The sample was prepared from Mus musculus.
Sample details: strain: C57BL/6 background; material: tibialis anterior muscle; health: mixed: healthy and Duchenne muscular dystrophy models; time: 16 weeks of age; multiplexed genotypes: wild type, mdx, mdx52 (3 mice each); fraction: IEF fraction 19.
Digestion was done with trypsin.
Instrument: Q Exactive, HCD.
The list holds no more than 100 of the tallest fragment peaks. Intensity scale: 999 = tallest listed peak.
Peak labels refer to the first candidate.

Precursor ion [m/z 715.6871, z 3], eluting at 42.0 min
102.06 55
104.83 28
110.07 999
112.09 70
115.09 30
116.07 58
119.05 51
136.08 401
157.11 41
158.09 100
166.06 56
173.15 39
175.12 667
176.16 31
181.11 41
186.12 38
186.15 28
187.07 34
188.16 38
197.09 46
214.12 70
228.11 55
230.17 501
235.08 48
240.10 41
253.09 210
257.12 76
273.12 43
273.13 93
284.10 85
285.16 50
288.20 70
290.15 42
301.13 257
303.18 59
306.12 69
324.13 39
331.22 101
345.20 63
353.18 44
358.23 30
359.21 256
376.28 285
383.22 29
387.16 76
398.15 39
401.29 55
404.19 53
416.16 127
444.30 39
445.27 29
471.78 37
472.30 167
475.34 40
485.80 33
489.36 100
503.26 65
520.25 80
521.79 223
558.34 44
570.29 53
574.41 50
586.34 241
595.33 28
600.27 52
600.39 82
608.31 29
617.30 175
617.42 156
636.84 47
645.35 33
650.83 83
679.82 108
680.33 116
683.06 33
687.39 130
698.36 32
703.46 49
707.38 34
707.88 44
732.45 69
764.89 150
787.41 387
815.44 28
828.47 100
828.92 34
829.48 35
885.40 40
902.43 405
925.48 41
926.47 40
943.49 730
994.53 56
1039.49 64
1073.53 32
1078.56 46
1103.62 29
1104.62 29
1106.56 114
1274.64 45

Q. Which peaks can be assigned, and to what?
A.
175.12,y1
290.15,y2
404.19,y3
503.26,y4
617.30,y5
787.41,y7
902.43,y8
1039.49,y9
520.25,y9^2
359.21,b1
472.30,b2
586.34,b3
828.47,b5
943.49,b6
1106.56,b7
679.82,b9^2
157.11,y1-H2O
158.09,y1-NH3
273.12,y2-NH3
387.16,y3-NH3
600.27,y5-NH3
698.36,b4-NH3
925.48,b6-H2O
926.47,b6-NH3
331.22,a1
444.30,a2
558.34,a3
1078.56,a7
186.12,int(VN-CO)
187.07,int(DA)
214.12,int(VN)
253.09,int(HD)
273.13,int(YH-CO)
285.16,int(AVN)
301.13,int(YH)
324.13,int(HDA)
416.16,int(DYH)
102.06,immonium E
110.07,immonium H
112.09,immonium R-NH3
136.08,immonium Y
230.17,cleaved tag
680.33,b9^2+i

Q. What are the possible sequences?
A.
1) [TMT6plex]-ELNELDYHDAVNVNDR (confident, 99%)

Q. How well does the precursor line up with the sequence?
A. m/z (calc) = 715.6852; error = +2.7 ppm.

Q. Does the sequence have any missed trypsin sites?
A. Zero.